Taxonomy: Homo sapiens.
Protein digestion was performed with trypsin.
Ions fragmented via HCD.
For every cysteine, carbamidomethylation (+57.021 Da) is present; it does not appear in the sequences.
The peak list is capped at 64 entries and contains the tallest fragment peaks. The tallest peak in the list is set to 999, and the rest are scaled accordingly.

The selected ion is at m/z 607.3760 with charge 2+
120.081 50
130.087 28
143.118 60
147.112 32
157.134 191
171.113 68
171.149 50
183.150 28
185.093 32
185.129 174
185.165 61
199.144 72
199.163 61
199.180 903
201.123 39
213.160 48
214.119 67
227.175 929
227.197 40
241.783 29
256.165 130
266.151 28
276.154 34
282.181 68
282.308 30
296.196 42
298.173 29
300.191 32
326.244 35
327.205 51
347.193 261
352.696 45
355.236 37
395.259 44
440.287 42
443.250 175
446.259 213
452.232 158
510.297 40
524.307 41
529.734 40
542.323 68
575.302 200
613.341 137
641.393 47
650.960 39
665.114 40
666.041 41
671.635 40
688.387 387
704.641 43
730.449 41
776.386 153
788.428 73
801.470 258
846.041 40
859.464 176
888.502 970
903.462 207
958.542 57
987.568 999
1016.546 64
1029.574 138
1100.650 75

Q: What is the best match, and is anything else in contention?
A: ILVSLIEVAQ[Deamidated]K 0.99

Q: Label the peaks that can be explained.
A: y(1)-NH3 130.087; internal VA-CO 143.118; y(1) 147.112; internal VA 171.113; internal LV-CO 185.165; a(2) 199.180; internal SL 201.123; internal LV 213.160; b(2) 227.175; y(2) 276.154; internal LVS-H2O 282.181; internal LVS 300.191; b(3) 326.244; y(3) 347.193; b(4)-H2O 395.259; internal SLIE 443.250; y(4) 446.259; y(10)-NH3(2+) 542.323; y(5) 575.302; y(6) 688.387; y(7) 801.470; y(8) 888.502; y(9) 987.568; y(10) 1100.650